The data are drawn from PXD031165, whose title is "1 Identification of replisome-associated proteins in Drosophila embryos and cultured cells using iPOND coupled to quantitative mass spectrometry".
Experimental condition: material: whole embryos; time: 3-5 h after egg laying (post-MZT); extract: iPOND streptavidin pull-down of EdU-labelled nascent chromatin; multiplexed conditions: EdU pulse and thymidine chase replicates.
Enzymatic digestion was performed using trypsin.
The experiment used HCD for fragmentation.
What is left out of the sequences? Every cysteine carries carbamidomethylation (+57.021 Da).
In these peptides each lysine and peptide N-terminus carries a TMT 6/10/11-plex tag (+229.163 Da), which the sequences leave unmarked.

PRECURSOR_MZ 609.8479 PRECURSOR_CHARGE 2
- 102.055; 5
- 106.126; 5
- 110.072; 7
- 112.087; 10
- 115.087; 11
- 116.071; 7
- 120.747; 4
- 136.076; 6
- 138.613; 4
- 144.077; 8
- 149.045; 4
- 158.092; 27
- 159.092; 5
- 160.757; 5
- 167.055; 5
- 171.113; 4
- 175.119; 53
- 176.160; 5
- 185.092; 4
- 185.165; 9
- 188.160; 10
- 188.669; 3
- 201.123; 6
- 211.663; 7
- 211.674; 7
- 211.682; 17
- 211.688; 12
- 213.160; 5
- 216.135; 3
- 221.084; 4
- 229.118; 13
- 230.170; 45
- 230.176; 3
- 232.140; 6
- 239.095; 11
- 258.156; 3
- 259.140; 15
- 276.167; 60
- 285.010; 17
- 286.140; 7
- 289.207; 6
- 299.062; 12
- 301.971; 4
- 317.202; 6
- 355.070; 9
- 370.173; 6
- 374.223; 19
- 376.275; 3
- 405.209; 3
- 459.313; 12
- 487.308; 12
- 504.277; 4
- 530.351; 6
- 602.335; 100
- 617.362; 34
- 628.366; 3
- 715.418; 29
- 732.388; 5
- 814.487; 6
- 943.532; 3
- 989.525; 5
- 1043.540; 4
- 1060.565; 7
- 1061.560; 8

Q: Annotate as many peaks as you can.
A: [(175.119, "y1"), (276.167, "y2"), (405.209, "y3"), (504.277, "y4"), (617.362, "y5"), (732.388, "y6"), (317.202, "b1"), (374.223, "b2"), (487.308, "b3"), (602.335, "b4"), (715.418, "b5"), (814.487, "b6"), (943.532, "b7"), (158.092, "y1-NH3"), (258.156, "y2-H2O"), (259.140, "y2-NH3"), (289.207, "a1"), (459.313, "a3"), (171.113, "int GI"), (185.165, "int LV-CO"), (201.123, "int ID-CO"), (213.160, "int LV"), (229.118, "int ID"), (286.140, "int GID"), (102.055, "imm. E"), (112.087, "imm. R-NH3"), (230.170, "whole tag")]

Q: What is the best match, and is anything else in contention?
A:
#1 SGIDLVETR: high, 99%

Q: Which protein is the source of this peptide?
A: Transcription-associated protein 1 (Nipped-A, Q8I8U7), residues 1976 to 1984.

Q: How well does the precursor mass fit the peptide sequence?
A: We calculate m/z 609.8482, so the error is -0.5 ppm.